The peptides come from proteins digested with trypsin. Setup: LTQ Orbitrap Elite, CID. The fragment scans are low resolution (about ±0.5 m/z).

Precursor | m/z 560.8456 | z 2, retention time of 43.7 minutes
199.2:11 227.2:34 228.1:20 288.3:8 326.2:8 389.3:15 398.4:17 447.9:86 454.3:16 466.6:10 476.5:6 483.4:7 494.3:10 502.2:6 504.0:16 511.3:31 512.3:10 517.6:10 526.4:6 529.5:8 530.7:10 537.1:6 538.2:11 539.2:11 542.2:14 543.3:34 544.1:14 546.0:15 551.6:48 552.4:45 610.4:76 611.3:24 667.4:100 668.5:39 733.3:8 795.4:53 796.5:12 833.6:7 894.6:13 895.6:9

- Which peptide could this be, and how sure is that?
  LLVQGPPQLR
Chance of being right: 0.99

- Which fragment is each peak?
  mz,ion
199.2,a2
227.2,b2
288.3,y2
326.2,b3
447.9,y8²⁺
454.3,b4
483.4,a5
494.3,b5-NH3
511.3,b5
512.3,b5 iso1
551.6,prec-H2O²⁺
610.4,y5
611.3,y5 iso1
667.4,y6
668.5,y6 iso1
795.4,y7
796.5,y7 iso1
833.6,b8
894.6,y8

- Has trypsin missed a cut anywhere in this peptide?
  None.

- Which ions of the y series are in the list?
  y2, y5, y6, y7 and y8.

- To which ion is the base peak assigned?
  m/z 667.4 is assigned as y6, that is, the last 6 residues (GPPQLR), charge 1+.